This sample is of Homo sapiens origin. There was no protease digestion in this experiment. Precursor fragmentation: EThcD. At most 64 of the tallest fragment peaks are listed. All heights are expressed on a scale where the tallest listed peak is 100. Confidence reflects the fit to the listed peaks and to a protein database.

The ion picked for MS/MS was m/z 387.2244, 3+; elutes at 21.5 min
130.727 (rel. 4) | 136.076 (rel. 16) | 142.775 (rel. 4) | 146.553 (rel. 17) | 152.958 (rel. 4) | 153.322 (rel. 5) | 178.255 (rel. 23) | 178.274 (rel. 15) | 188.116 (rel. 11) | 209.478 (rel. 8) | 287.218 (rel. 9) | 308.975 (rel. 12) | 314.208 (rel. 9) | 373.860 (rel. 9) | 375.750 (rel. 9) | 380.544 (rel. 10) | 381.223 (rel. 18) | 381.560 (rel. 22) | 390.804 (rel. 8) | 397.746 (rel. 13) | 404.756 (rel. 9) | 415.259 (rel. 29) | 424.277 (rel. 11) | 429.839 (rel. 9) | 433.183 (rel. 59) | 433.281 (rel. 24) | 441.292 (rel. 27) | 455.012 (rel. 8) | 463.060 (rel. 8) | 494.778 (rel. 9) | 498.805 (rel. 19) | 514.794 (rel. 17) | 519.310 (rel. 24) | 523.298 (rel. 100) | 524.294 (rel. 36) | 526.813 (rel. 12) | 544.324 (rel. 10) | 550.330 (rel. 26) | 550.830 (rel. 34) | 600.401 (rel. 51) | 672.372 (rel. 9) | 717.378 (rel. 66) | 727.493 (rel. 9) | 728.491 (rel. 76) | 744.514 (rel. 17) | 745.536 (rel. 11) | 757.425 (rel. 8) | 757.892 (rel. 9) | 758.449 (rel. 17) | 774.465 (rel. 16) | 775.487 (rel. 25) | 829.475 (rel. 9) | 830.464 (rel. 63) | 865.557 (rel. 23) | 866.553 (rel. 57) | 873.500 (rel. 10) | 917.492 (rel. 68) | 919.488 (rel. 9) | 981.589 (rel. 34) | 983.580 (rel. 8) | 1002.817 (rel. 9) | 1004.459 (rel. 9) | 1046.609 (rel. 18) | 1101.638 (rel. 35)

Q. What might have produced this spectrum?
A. YDHKRISKL (confident, 99%)

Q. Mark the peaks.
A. 744.514 y(6); 441.292 y(7)^2 +H; 498.805 y(8)^2 +D; 600.401 z(5); 728.491 z(6) +K; 865.557 z(7) +H; 433.281 z(7)^2; 514.794 b(8)^2; 433.183 c(3) +YDH; 717.378 c(5) +KR; 830.464 c(6) +I; 917.492 c(7) +S; 523.298 c(8)^2 +K; 727.493 y(6)-NH3; 981.589 z(8)+H; 381.223 precursor-H2O^3; 136.076 imm Y; 381.560 precursor-H2O^3 13C